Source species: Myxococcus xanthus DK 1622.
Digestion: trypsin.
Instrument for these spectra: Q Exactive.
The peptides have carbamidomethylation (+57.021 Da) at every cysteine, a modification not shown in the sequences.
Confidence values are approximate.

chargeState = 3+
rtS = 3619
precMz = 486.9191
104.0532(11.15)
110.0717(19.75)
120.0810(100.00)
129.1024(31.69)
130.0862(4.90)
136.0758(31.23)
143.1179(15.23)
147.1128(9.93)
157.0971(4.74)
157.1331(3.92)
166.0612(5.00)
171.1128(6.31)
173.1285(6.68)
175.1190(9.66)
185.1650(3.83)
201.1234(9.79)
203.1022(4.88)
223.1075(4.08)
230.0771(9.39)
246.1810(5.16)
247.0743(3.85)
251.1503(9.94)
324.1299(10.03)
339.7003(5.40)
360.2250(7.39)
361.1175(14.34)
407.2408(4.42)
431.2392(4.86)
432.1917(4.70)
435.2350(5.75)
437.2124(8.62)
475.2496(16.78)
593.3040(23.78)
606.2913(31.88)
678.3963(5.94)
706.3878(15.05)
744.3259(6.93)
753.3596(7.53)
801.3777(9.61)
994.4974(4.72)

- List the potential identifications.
  GVIHADLFMDNVK
Confidence in the match: 99%

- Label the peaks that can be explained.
  immonium M = 104.05; immonium H = 110.07; immonium F = 120.08; a(2) = 129.10; y(1)-NH3 = 130.09; y(1) = 147.11; b(2) = 157.10; DN internal = 230.08; y(2) = 246.18; MD internal = 247.07; IH internal = 251.15; HAD internal = 324.13; y(3) = 360.23; MDN internal = 361.12; b(4) = 407.24; IHAD internal = 437.21; y(4) = 475.25; b(6) = 593.30; y(5) = 606.29; a(7) = 678.40; b(7) = 706.39; y(6) = 753.36

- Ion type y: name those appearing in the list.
  y1, y2, y3, y4, y5 and y6.

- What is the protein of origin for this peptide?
  Homoserine kinase (thrB, Q1D9D0), residues 189 to 201.

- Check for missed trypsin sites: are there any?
  None were missed.